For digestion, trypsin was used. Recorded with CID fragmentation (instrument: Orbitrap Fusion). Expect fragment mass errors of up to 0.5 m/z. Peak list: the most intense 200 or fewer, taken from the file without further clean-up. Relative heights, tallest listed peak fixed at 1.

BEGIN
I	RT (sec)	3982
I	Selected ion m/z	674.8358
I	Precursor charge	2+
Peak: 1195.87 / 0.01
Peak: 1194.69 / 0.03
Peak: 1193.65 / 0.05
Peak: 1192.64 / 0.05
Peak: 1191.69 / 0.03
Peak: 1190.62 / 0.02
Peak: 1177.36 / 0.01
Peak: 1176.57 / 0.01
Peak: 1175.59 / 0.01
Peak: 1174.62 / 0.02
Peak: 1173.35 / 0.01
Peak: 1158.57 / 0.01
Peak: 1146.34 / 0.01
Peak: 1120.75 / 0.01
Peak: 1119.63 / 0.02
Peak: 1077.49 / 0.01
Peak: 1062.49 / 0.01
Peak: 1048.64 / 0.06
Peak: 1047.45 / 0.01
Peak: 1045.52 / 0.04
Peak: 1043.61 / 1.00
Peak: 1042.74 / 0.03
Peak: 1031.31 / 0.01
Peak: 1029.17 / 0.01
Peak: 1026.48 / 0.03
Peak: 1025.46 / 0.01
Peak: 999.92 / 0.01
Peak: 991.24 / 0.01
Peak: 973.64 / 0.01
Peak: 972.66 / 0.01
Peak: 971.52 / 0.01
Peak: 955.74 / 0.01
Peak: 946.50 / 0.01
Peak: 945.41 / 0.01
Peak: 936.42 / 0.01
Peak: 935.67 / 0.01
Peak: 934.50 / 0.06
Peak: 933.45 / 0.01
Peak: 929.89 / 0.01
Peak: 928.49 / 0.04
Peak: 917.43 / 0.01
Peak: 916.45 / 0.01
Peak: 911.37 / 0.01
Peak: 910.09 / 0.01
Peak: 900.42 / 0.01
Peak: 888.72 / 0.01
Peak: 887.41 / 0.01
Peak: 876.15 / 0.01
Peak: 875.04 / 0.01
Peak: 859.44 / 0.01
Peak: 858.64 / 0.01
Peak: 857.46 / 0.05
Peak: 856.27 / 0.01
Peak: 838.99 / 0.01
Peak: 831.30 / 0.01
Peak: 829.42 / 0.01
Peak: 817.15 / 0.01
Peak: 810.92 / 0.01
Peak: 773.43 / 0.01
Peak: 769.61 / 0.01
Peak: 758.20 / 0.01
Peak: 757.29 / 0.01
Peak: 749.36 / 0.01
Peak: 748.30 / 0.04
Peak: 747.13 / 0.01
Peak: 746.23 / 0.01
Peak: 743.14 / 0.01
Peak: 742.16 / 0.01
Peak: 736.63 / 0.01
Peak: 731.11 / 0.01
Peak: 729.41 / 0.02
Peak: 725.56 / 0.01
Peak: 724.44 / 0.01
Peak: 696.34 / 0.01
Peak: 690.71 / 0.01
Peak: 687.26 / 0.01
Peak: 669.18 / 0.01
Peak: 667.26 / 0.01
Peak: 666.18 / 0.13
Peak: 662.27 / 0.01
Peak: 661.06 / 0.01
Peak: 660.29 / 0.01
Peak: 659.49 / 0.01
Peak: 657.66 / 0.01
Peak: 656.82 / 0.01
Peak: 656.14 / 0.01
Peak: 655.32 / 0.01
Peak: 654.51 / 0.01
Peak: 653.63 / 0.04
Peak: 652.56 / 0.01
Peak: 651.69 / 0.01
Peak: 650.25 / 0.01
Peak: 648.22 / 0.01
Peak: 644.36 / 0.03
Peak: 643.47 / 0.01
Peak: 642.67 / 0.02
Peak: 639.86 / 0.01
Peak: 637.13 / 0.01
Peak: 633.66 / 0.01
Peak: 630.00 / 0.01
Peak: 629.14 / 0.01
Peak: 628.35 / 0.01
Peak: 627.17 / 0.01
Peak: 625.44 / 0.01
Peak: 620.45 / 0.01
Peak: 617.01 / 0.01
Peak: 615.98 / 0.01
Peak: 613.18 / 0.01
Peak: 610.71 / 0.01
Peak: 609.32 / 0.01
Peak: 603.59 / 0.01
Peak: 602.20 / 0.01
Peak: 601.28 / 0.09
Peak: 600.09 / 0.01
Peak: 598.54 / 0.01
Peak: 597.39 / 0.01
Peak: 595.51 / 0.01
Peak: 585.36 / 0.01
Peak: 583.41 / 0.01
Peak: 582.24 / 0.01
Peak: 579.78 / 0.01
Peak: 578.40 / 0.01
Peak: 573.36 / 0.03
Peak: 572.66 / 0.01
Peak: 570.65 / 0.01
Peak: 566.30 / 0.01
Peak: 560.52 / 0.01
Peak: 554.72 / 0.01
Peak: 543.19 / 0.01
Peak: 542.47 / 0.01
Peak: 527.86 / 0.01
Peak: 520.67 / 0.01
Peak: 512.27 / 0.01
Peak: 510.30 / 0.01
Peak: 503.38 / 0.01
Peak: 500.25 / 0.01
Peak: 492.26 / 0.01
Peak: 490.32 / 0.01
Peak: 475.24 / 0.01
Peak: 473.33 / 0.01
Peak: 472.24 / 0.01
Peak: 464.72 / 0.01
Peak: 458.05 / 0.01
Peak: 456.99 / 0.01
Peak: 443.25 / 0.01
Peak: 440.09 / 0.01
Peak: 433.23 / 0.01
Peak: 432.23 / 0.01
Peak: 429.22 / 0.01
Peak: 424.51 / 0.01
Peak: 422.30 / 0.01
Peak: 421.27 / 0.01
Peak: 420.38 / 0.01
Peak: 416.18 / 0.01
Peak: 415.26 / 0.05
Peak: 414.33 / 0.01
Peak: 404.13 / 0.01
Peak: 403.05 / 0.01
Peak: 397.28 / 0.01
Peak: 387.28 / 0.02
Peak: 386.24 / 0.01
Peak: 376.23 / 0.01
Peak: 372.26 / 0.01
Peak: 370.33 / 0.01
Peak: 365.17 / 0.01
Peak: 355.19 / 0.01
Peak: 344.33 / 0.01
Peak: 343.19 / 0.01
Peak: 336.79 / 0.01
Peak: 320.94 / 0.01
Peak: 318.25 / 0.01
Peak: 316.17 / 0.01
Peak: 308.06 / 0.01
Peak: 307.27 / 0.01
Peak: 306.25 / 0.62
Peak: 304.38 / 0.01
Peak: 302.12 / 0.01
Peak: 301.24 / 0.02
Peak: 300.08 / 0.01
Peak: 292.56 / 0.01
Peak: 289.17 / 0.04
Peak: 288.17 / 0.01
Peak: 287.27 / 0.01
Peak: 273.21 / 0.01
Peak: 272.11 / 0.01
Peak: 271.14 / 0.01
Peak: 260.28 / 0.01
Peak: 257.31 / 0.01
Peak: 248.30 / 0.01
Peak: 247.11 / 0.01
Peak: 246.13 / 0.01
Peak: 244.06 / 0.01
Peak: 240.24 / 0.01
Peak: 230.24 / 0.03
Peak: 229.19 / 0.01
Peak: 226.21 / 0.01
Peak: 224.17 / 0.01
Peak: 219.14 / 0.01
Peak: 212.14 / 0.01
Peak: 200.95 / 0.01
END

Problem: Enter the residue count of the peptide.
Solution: It contains 10 residues.

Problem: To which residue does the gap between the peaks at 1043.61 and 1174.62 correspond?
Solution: The step is 131.01; methionine (M) has residue mass 131.04 and matches it.

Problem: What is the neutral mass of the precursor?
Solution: Result 1347.657 Da; calc: (m/z − 1.00728) × 2.

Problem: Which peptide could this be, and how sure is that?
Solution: [TMT6plex]-ANWAGQADMR (0.99)

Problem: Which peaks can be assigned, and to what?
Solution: {"306.25": "y2", "748.30": "y7", "934.50": "y8", "1048.64": "y9", "301.24": "b1", "415.26": "b2", "601.28": "b3", "729.41": "b5", "857.46": "b6", "928.49": "b7", "1043.61": "b8", "1174.62": "b9", "289.17": "y2-NH3", "1026.48": "b8-NH3", "573.36": "a3", "644.36": "a4", "666.18": "precursor-H2O++", "416.18": "b2 iso1", "602.20": "b3 iso1", "749.36": "y7 iso1", "858.64": "b6 iso1", "935.67": "y8 iso1", "1175.59": "b9 iso1"}

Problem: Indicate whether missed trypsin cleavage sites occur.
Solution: None present.